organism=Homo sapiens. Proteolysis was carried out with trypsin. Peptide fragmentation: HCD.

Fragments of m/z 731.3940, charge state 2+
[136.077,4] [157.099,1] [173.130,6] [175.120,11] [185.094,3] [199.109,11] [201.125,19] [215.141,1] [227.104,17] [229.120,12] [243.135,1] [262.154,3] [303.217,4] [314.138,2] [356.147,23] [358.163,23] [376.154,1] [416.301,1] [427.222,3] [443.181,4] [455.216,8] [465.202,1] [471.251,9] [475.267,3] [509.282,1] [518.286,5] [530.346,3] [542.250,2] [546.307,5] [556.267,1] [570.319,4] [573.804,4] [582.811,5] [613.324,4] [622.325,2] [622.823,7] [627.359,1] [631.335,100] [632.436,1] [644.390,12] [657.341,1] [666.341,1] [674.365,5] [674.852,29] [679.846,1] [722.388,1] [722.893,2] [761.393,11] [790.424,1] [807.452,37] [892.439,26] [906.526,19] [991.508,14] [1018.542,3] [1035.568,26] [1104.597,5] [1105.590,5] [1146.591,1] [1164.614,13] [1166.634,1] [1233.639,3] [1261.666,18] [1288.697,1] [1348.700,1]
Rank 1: ISPEEVYNNLKR (0.99)
Precursor mass error: +7.6 ppm
Protein's organism: Homo sapiens
Observed mass: 1460.773 Da
Order not shown by the fragments: none
Matched peaks:
136.077,Y immonium
157.099,internal-SP-28
173.130,a2
175.120,y1
185.094,internal-SP
199.109,internal-PE-28
201.125,b2
227.104,internal-PE
229.120,internal-EV
303.217,y2
314.138,internal-SPE
356.147,internal-PEE
358.163,internal-EEV
416.301,y3
427.222,b4
443.181,internal-SPEE
455.216,internal-PEEV
509.282,y8-18^2+
518.286,y8^2+
530.346,y4
556.267,b5
573.804,y9-18^2+
582.811,y9^2+
622.325,y10-18^2+
622.823,y10-17^2+
627.359,y5-17
631.335,y10^2+
644.390,y5
666.341,y11-17^2+
674.852,y11^2+
722.388,precursor-18^2+
722.893,precursor-18^2+ 13C
790.424,y6-17
807.452,y6
906.526,y7
1018.542,y8-17
1035.568,y8
1146.591,y9-18
1164.614,y9
1261.666,y10
1348.700,y11